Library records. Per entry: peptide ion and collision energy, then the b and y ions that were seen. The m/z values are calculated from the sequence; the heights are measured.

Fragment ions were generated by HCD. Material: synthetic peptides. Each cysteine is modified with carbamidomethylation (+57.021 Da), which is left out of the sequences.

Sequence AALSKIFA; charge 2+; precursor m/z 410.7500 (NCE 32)
1) 143.08[86] [b(2)]
2) 237.12[33] [y(2)]
3) 256.17[9] [b(3)]
4) 339.71[5] [y(6)²⁺]
5) 343.20[8] [b(4)]
6) 350.21[15] [y(3)]
7) 366.23[2] [b(7)²⁺]
8) 471.29[7] [b(5)]
9) 478.30[28] [y(4)]
10) 565.33[100] [y(5)]
11) 584.38[18] [b(6)]
12) 678.42[25] [y(6)]
13) 731.45[4] [b(7)]
14) 749.46[5] [y(7)]

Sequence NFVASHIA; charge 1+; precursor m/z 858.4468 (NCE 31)
1) 262.12[37] [b(2)]
2) 340.20[57] [y(3)]
3) 361.19[48] [b(3)]
4) 427.23[34] [y(4)]
5) 432.22[14] [b(4)]
6) 498.27[28] [y(5)]
7) 519.26[16] [b(5)]
8) 597.34[10] [y(6)]
9) 656.32[100] [b(6)]
10) 769.40[62] [b(7)]

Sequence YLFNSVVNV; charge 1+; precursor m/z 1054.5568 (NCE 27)
1) 232.13[15] [y(2)]
2) 277.15[39] [b(2)]
3) 331.20[32] [y(3)]
4) 424.22[27] [b(3)]
5) 430.27[7] [y(4)]
6) 517.30[7] [y(5)]
7) 538.27[53] [b(4)]
8) 625.30[68] [b(5)]
9) 631.34[17] [y(6)]
10) 724.37[100] [b(6)]
11) 778.41[41] [y(7)]
12) 823.43[59] [b(7)]
13) 937.48[25] [b(8)]

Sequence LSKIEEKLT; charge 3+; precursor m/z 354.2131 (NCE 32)
1) 120.07[100] [y(1)]
2) 201.12[5] [b(2)]
3) 233.15[28] [y(2)]
4) 329.22[76] [b(3)]
5) 361.24[52] [y(3)]
6) 414.74[14] [b(7)²⁺]
7) 430.76[33] [y(7)²⁺]
8) 442.30[10] [b(4)]
9) 474.27[21] [y(8)²⁺]
10) 490.29[43] [y(4)]
11) 571.34[5] [b(5)]
12) 619.33[43] [y(5)]
13) 732.41[52] [y(6)]
14) 828.48[14] [b(7)]

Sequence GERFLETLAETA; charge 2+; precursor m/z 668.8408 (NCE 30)
1) 187.07[2] [b(2)]
2) 191.10[100] [y(2)]
3) 320.15[8] [y(3)]
4) 343.17[5] [b(3)]
5) 391.18[4] [y(4)]
6) 417.21[16] [b(7)²⁺]
7) 473.75[23] [b(8)²⁺]
8) 490.24[3] [b(4)]
9) 509.27[15] [b(9)²⁺]
10) 573.79[5] [b(10)²⁺]
11) 603.32[13] [b(5)]
12) 605.31[2] [y(6)]
13) 624.32[9] [b(11)²⁺]
14) 732.37[29] [b(6)]
15) 833.42[40] [b(7)]
16) 946.50[69] [b(8)]
17) 1017.54[76] [b(9)]
18) 1146.58[84] [b(10)]

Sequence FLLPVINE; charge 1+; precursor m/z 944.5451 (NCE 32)
1) 261.16[56] [b(2)]
2) 262.10[23] [y(2)]
3) 374.24[18] [b(3)]
4) 375.19[40] [y(3)]
5) 471.30[10] [b(4)]
6) 474.26[5] [y(4)]
7) 570.36[31] [b(5)]
8) 571.31[100] [y(5)]
9) 684.39[17] [y(6)]

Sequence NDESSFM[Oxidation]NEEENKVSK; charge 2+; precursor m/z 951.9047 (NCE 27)
1) 147.11[20] [y(1)]
2) 230.08[55] [b(2)]
3) 234.14[100] [y(2)]
4) 333.21[41] [y(3)]
5) 359.12[55] [b(3)]
6) 446.15[21] [b(4)]
7) 461.31[20] [y(4)]
8) 533.18[7] [b(5)]
9) 575.35[38] [y(5)]
10) 680.25[5] [b(6)]
11) 685.82[12] [y(11)²⁺]
12) 704.39[25] [y(6)]
13) 729.33[32] [y(12)²⁺]
14) 772.85[62] [y(13)²⁺]
15) 827.29[5] [b(7)]
16) 833.44[30] [y(7)]
17) 837.37[77] [y(14)²⁺]
18) 878.85[5] [b(15)²⁺]
19) 894.88[20] [y(15)²⁺]
20) 962.48[27] [y(8)]
21) 1070.37[7] [b(9)]
22) 1076.52[61] [y(9)]
23) 1223.56[43] [y(10)]
24) 1328.46[7] [b(11)]
25) 1370.63[41] [y(11)]
26) 1457.66[38] [y(12)]
27) 1544.69[30] [y(13)]
28) 1570.60[9] [b(13)]
29) 1669.66[21] [b(14)]
30) 1756.70[7] [b(15)]

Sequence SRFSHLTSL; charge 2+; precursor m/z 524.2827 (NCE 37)
1) 110.07[11] [immonium H]
2) 132.10[6] [y(1)]
3) 219.13[14] [y(2)]
4) 244.14[3] [b(2)]
5) 308.15[46] [b(5)²⁺]
6) 320.18[2] [y(3)]
7) 364.70[11] [b(6)²⁺]
8) 391.21[2] [b(3)]
9) 415.22[10] [b(7)²⁺]
10) 458.74[6] [b(8)²⁺]
11) 478.24[15] [b(4)]
12) 615.30[100] [b(5)]
13) 728.38[9] [b(6)]

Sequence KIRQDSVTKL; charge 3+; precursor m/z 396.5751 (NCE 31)
1) 132.10[100] [y(1)]
2) 260.20[60] [y(2)]
3) 321.19[20] [b(5)²⁺]
4) 361.24[30] [y(3)]
5) 364.71[25] [b(6)²⁺]
6) 414.24[25] [b(7)²⁺]
7) 464.76[15] [b(8)²⁺]
8) 473.77[45] [y(8)²⁺]
9) 528.81[15] [b(9)²⁺]
10) 530.31[50] [y(9)²⁺]
11) 641.37[35] [b(5)]
12) 728.40[40] [b(6)]
13) 827.47[35] [b(7)]
14) 928.52[30] [b(8)]

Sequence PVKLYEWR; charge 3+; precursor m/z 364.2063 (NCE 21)
1) 175.12[10] [y(1)]
2) 181.10[1] [y(2)²⁺]
3) 197.13[9] [b(2)]
4) 219.66[2] [b(4)²⁺]
5) 301.19[15] [b(5)²⁺]
6) 325.22[6] [b(3)]
7) 327.16[8] [y(4)²⁺]
8) 361.20[73] [y(2)]
9) 365.71[8] [b(6)²⁺]
10) 438.31[5] [b(4)]
11) 447.75[63] [y(6)²⁺]
12) 490.24[65] [y(3)]
13) 497.28[100] [y(7)²⁺]
14) 601.37[2] [b(5)]
15) 653.30[35] [y(4)]
16) 730.41[1] [b(6)]
17) 766.39[47] [y(5)]
18) 894.48[2] [y(6)]

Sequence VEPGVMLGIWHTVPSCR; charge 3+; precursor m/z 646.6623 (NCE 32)
1) 175.12[7] [y(1)]
2) 229.12[46] [b(2)]
3) 260.12[2] [y(4)²⁺]
4) 335.15[1] [y(2)]
5) 422.18[1] [y(3)]
6) 428.71[19] [y(7)²⁺]
7) 482.26[9] [b(5)]
8) 519.23[100] [y(4)]
9) 521.75[17] [y(8)²⁺]
10) 578.29[2] [y(9)²⁺]
11) 606.80[36] [y(10)²⁺]
12) 618.30[30] [y(5)]
13) 663.34[38] [y(11)²⁺]
14) 719.35[59] [y(6)]
15) 728.86[56] [y(12)²⁺]
16) 778.40[25] [y(13)²⁺]
17) 806.91[55] [y(14)²⁺]
18) 855.43[76] [y(15)²⁺]
19) 856.41[63] [y(7)]
20) 1042.49[33] [y(8)]
21) 1155.57[5] [y(9)]
22) 1212.59[21] [y(10)]
23) 1325.68[7] [y(11)]